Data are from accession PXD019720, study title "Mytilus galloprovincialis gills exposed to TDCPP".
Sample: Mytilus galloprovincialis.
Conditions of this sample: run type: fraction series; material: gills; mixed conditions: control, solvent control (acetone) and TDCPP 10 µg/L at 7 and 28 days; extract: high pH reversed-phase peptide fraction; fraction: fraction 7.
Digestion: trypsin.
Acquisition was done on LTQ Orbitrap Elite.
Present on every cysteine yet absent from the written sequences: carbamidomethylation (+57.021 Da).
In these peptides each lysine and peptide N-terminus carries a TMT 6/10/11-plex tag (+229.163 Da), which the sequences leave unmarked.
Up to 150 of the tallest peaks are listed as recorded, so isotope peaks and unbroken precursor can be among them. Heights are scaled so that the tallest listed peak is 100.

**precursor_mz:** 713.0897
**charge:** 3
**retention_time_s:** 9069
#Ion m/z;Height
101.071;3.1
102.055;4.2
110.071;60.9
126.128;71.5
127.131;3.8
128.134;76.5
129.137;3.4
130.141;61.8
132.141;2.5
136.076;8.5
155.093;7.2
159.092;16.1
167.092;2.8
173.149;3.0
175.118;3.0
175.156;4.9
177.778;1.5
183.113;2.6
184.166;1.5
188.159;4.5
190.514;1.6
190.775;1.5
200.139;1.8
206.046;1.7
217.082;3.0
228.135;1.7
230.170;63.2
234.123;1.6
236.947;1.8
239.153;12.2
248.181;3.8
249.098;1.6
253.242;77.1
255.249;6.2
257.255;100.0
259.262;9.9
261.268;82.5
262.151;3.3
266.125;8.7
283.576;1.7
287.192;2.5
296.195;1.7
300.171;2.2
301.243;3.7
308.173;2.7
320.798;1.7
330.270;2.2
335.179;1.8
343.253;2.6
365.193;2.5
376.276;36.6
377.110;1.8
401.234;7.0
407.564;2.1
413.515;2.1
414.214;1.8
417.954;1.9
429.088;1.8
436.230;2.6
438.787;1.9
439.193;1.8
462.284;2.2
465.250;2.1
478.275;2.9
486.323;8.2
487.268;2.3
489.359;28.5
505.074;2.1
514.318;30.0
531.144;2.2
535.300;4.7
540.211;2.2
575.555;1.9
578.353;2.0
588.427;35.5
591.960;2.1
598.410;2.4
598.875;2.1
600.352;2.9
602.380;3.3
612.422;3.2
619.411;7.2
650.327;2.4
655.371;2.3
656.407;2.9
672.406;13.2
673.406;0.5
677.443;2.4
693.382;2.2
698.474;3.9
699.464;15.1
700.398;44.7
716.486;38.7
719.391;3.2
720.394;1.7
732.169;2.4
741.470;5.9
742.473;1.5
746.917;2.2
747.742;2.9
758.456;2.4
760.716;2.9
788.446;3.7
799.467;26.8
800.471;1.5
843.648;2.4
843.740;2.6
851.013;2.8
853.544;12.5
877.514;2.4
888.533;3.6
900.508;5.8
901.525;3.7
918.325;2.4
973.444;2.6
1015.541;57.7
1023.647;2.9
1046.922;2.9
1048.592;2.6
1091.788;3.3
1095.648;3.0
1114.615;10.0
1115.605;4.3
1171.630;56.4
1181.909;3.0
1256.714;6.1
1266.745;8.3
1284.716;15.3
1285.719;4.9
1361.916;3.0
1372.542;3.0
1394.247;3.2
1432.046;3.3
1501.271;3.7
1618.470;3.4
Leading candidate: GNLWVTDVGLHQVIK
Reliability: 99%
Other contenders: none close
Modifications: only the fixed ones
Elemental formula: C93[13C]8H163N23[15N]2O25
Cleavages seen: 14 of 14
Protein match: peptidylamidoglycolate lyase (MGAL_10B073351, A0A8B6CPQ9)
Location: 18-32
Species: Mytilus galloprovincialis
Order taken from the database: none
Annotated peaks: 376.276 is y(1) | 489.359 is y(2) | 588.427 is y(3) | 716.486 is y(4) | 853.544 is y(5) | 1023.647 is y(7) | 287.192 is b(1) | 401.234 is b(2) | 514.318 is b(3) | 700.398 is b(4) | 799.467 is b(5) | 900.508 is b(6) | 1015.541 is b(7) | 1114.615 is b(8) | 1171.630 is b(9) | 1284.716 is b(10) | 698.474 is y(4)-H2O | 699.464 is y(4)-NH3 | 486.323 is a(3) | 672.406 is a(4) | 1256.714 is a(10) | 200.139 is NL-CO internal | 217.082 is TD internal | 228.135 is NL internal | 266.125 is HQ internal | 300.171 is LW internal | 308.173 is GLH internal | 365.193 is HQV internal | 414.214 is NLW internal | 436.230 is GLHQ internal | 478.275 is LHQV internal | 101.071 is Q immonium | 110.071 is H immonium | 159.092 is W immonium | 230.170 is tag ion | 126.128 is reporter ion | 127.131 is reporter ion | 128.134 is reporter ion | 129.137 is reporter ion | 130.141 is reporter ion | 673.406 is a(4) M+1 | 800.471 is b(5) M+1 | 1285.719 is b(10) M+1